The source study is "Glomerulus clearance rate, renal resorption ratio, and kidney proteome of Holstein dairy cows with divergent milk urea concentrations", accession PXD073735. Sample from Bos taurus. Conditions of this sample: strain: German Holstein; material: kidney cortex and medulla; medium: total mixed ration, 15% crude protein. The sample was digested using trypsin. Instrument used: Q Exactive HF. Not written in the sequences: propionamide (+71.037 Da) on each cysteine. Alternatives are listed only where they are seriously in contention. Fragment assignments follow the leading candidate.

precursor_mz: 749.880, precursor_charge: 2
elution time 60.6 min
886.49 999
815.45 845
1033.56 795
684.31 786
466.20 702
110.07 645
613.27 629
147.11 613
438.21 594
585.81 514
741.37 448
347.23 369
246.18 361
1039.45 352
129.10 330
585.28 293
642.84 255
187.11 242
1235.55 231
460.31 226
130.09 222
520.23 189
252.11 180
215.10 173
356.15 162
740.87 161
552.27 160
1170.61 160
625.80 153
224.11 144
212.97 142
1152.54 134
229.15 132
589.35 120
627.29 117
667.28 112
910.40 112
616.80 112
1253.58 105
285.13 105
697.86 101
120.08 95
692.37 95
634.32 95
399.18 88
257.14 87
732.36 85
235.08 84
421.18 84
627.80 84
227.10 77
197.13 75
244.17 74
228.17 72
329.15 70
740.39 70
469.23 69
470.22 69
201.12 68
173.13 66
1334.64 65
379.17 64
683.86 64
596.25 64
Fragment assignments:
147.11,y1
246.18,y2
347.23,y3
460.31,y4
589.35,y5
815.45,y7
886.49,y8
1033.56,y9
1170.61,y10
585.81,y10++
642.84,y11++
692.37,y12++
215.10,b2
329.15,b3
466.20,b4
613.27,b5
684.31,b6
910.40,b8
1039.45,b9
520.23,b9++
1152.54,b10
1253.58,b11
627.29,b11++
129.10,y1-H2O
130.09,y1-NH3
228.17,y2-H2O
229.15,y2-NH3
634.32,y11-NH3++
683.86,y12-NH3++
596.25,b5-NH3
667.28,b6-NH3
1334.64,b12-H2O
187.11,a2
438.21,a4
585.28,a5
740.87,parent-H2O++
741.37,parent-NH3++
173.13,internal-TV-CO
201.12,internal-TV
224.11,internal-NH-CO
227.10,internal-PE
252.11,internal-NH
356.15,internal-PEE
399.18,internal-NHF
469.23,internal-PEEL
110.07,imm H
120.08,imm F
Leading candidate: DVNHFAPEELTVK
Confidence: 0.99
Lower-ranked matches: n/a
Theoretical neutral mass: 1497.7464 Da | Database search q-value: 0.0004 | Residues whose order the peaks leave open: P7-E8